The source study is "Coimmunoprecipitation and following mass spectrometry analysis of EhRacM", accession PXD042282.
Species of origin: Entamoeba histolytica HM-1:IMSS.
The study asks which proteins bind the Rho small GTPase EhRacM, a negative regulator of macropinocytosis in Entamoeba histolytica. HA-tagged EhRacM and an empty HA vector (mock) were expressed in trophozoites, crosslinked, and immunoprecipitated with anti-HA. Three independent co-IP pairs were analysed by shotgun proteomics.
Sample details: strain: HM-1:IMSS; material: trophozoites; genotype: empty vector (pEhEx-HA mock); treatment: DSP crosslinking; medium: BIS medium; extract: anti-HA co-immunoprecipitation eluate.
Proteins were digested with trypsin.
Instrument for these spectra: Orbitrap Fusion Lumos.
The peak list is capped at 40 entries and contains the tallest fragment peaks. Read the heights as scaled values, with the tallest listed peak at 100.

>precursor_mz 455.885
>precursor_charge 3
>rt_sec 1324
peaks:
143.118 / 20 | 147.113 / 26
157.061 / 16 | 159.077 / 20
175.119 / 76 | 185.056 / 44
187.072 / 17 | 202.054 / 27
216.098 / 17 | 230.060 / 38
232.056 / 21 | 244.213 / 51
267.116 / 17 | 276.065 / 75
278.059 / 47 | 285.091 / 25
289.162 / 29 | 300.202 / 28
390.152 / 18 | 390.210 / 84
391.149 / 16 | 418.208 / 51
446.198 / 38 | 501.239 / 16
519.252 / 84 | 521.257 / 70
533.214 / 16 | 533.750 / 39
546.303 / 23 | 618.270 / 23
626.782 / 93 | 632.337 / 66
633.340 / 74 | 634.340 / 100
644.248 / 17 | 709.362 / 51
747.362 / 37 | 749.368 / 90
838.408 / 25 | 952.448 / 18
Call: IGENNEYKENR (high, 99%)
Modified residues: none; Molecular formula: C56H88N18O22; Taxon: Entamoeba histolytica; Precursor neutral mass: 1364.633 Da
Labelled peaks: a2 = 143.118, y1 = 175.119, y2 = 289.162, y3 = 418.208, y8^2+ = 533.750, y4 = 546.303, y10-17^2+ = 618.270, y10^2+ = 626.782, y5 = 709.362, y6 = 838.408, y7 = 952.448